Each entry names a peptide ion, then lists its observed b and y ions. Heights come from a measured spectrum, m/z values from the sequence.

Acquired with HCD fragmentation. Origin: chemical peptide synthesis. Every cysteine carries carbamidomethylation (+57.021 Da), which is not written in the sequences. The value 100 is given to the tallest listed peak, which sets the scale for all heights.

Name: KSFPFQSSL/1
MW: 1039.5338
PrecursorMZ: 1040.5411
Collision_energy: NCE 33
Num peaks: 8
219.134 9 y(2)
363.203 13 b(3)
434.225 16 y(4)
607.324 12 b(5)
678.346 100 y(6)
822.414 11 b(7)
825.414 32 y(7)
909.446 9 b(8)

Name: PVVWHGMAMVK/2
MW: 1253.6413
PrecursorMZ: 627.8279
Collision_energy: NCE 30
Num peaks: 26
147.113 38 y(1)
197.128 100 b(2)
246.181 17 y(2)
296.197 52 b(3)
338.682 1 b(6)²⁺
377.222 5 y(3)
387.193 18 y(7)²⁺
404.202 2 b(7)²⁺
439.721 13 b(8)²⁺
448.259 8 y(4)
480.233 21 y(8)²⁺
482.276 12 b(4)
505.241 5 b(9)²⁺
529.767 43 y(9)²⁺
579.299 25 y(5)
619.335 17 b(5)
636.321 55 y(6)
676.357 11 b(6)
773.380 67 y(7)
807.397 6 b(7)
878.434 26 b(8)
959.459 72 y(8)
1009.475 28 b(9)
1058.527 54 y(9)
1108.543 10 b(10)
1157.596 8 y(10)

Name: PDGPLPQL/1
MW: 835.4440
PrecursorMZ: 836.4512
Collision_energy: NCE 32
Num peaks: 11
213.087 6 b(2)
260.160 6 y(2)
270.108 25 b(3)
357.213 100 y(3)
367.161 13 b(4)
470.297 3 y(4)
480.245 53 b(5)
567.350 4 y(5)
577.298 4 b(6)
624.372 5 y(6)
705.357 9 b(7)

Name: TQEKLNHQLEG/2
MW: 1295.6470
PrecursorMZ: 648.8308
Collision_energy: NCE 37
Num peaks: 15
205.082 18 y(2)
230.114 100 b(2)
359.156 18 b(3)
426.222 17 b(7)²⁺
487.251 5 b(4)
490.251 35 b(8)²⁺
583.283 10 y(5)
600.335 7 b(5)
697.326 5 y(6)
714.378 10 b(6)
810.410 5 y(7)
851.437 34 b(7)
938.505 6 y(8)
979.496 8 b(8)
1067.548 9 y(9)

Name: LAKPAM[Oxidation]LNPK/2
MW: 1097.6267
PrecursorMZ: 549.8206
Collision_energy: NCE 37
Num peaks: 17
147.113 10 y(1)
185.128 10 b(2)
244.166 51 y(2)
313.223 1 b(3)
358.208 18 y(3)
393.713 29 y(7)²⁺
410.276 1 b(4)
457.760 20 y(8)²⁺
471.293 9 y(4)
493.279 4 y(9)²⁺
618.328 6 y(5)
628.349 3 b(6)
689.365 11 y(6)
786.418 100 y(7)
855.476 4 b(8)
914.513 6 y(8)
985.550 3 y(9)

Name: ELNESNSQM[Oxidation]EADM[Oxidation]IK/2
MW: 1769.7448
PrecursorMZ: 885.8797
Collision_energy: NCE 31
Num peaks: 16
147.113 58 y(1)
243.134 54 b(2)
260.197 40 y(2)
357.177 60 b(3)
407.232 73 y(3)
486.219 40 b(4)
522.259 96 y(4)
593.296 85 y(5)
722.339 81 y(6)
764.816 13 y(13)²⁺
869.374 81 y(7)
997.433 40 y(8)
1084.465 100 y(9)
1198.508 66 y(10)
1285.540 98 y(11)
1414.583 22 y(12)

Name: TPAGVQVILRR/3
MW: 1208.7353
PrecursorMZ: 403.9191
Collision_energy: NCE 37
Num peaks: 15
175.119 29 y(1)
199.108 6 b(2)
279.198 2 y(4)²⁺
328.732 2 y(5)²⁺
331.220 2 y(2)
392.761 9 y(6)²⁺
442.295 6 y(7)²⁺
444.304 4 y(3)
470.806 44 y(8)²⁺
506.325 100 y(9)²⁺
554.851 12 y(10)²⁺
557.388 7 y(4)
656.457 6 y(5)
784.515 9 y(6)
940.605 1 y(8)

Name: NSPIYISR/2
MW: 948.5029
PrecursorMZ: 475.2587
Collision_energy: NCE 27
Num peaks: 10
175.119 5 y(1)
202.082 20 b(2)
262.151 5 y(2)
299.135 3 b(3)
374.721 100 y(6)²⁺
418.237 9 y(7)²⁺
538.298 62 y(4)
651.382 23 y(5)
748.435 91 y(6)
835.467 2 y(7)

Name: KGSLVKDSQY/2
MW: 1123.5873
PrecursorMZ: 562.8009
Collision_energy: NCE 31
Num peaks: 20
182.081 48 y(1)
186.124 27 b(2)
273.156 11 b(3)
310.140 19 y(2)
364.719 4 b(7)²⁺
386.240 29 b(4)
397.172 15 y(3)
408.235 19 b(8)²⁺
472.264 47 b(9)²⁺
485.308 100 b(5)
512.199 3 y(4)
613.403 20 b(6)
640.294 51 y(5)
728.430 20 b(7)
739.362 25 y(6)
815.462 21 b(8)
852.446 8 y(7)
939.478 17 y(8)
943.521 17 b(9)
996.500 55 y(9)

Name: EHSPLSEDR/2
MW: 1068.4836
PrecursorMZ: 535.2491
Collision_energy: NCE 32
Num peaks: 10
175.119 10 y(1)
267.109 58 b(2)
290.146 5 y(2)
354.141 22 b(3)
358.682 5 y(6)²⁺
470.728 7 y(8)²⁺
506.221 12 y(4)
619.305 7 y(5)
716.357 100 y(6)
803.389 83 y(7)

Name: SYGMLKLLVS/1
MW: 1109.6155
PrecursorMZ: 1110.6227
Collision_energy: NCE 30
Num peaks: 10
251.103 4 b(2)
308.124 53 b(3)
439.165 41 b(4)
552.249 39 b(5)
559.381 15 y(5)
672.465 3 y(6)
680.344 20 b(6)
793.428 100 b(7)
906.512 62 b(8)
1005.580 36 b(9)

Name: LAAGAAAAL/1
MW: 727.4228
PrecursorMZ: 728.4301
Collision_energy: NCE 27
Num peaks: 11
132.102 2 y(1)
185.128 3 b(2)
203.139 2 y(2)
256.166 19 b(3)
274.176 3 y(3)
313.187 10 b(4)
384.224 17 b(5)
455.261 56 b(6)
473.272 15 y(6)
526.298 100 b(7)
597.336 86 b(8)

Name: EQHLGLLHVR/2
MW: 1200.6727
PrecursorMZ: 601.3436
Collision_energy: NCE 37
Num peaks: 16
175.119 18 y(1)
258.108 3 b(2)
274.187 6 y(2)
395.167 29 b(3)
404.264 1 y(7)²⁺
411.246 11 y(3)
472.793 21 y(8)²⁺
508.251 3 b(4)
524.330 14 y(4)
565.273 1 b(5)
637.414 9 y(5)
694.436 100 y(6)
791.441 1 b(7)
807.520 60 y(7)
928.500 1 b(8)
944.579 25 y(8)